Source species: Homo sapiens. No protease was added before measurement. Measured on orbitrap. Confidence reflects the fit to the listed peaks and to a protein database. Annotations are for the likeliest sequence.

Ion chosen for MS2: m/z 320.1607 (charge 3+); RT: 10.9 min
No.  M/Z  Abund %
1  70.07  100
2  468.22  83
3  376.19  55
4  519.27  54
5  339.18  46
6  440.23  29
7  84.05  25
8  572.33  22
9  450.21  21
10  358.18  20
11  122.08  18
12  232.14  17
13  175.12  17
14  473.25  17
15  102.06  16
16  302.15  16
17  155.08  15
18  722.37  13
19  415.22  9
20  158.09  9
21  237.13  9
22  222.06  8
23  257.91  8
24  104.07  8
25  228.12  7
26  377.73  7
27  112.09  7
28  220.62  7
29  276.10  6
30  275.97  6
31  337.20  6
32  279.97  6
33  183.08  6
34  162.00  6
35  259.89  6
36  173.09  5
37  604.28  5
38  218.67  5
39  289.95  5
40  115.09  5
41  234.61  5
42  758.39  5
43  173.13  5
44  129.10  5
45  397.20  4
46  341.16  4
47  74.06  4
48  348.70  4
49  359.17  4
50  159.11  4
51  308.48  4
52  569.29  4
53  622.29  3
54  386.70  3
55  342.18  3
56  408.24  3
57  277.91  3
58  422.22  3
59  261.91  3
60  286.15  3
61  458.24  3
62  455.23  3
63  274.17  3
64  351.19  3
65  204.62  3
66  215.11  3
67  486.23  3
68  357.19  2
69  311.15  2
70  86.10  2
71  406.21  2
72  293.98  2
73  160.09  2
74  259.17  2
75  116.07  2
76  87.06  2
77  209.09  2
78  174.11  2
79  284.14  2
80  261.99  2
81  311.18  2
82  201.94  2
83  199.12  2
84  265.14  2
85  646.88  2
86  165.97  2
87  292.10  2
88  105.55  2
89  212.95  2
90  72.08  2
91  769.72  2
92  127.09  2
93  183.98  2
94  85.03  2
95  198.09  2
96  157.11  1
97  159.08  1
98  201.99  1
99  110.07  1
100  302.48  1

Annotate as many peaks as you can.
175.12: y1+ +R; 232.14: y2+ +G; 376.19: y4+ +GS; 473.25: y5+ +P; 237.13: y5++; 758.39: y7+ +RE; 415.22: y8++ +A; 357.19: b3+ +EAR; 486.23: b4+ +E; 157.11: y1-H2O+; 158.09: y1-NH3+; 215.11: y2-NH3+; 358.18: y4-H2O+; 359.17: y4-NH3+; 455.23: y5-H2O+; 228.12: y5-H2O++; 406.21: y8-H2O++; 183.08: b2-H2O+; 339.18: b3-H2O+; 468.22: b4-H2O+; 234.61: b4-H2O++; 622.29: b6-H2O+; 102.06: a1+; 173.09: a2+; 458.24: a4+; 127.09: PG-CO internal; 155.08: PG internal; 286.15: RE internal; 440.23: REPG internal; 70.07: immonium P; 84.05: immonium E-H2O; 112.09: immonium R-NH3

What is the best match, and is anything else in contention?
EAREPGSGR [99%]

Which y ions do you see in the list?
y1, y2, y4, y5, y7 and y8.